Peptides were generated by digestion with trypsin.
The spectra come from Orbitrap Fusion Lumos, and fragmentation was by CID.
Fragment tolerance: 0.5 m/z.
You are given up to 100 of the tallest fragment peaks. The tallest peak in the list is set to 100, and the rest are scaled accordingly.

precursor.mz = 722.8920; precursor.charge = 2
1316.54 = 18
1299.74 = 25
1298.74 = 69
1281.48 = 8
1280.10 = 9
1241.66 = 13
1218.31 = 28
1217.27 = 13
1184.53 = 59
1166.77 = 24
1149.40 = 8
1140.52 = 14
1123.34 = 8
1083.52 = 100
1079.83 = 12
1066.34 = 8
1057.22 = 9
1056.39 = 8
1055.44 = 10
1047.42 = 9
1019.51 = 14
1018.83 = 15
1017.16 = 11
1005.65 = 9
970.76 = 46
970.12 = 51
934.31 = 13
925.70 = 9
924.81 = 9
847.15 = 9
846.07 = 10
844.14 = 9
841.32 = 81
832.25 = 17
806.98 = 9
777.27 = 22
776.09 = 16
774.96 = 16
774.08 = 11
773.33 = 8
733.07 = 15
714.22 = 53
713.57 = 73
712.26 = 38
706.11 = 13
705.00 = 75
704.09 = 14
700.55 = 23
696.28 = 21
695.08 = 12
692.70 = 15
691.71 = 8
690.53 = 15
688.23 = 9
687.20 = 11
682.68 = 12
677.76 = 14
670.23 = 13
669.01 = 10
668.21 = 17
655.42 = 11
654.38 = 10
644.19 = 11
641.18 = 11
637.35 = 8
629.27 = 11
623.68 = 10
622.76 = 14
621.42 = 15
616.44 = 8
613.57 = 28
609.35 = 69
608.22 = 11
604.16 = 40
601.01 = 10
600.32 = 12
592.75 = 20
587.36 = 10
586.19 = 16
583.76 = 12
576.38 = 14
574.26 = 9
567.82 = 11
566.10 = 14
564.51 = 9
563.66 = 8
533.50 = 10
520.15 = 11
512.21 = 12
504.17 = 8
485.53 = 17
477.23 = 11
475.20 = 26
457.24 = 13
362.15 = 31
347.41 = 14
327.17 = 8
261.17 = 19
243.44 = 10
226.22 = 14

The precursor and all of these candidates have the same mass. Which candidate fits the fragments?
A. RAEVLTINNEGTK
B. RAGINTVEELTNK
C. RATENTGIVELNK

RAGINTVEELTNK (B). For the b and y ions, the match counts are 6 for A, 19 for B and 6 for C.

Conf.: 0.99
What each peak is: y_2 261.17, y_3 362.15, y_4-H2O 457.24, y_4 475.20, b_5 512.21, y_5 604.16, y_11^2+ 609.35, b_7 712.26, prec-H2O^2+ 713.57, y_7 832.25, b_8 841.32, y_9 1047.42, b_10-NH3 1066.34, b_10 1083.52, b_11 1184.53, b_12-NH3 1281.48, b_12 1298.74, b_12 13C 1299.74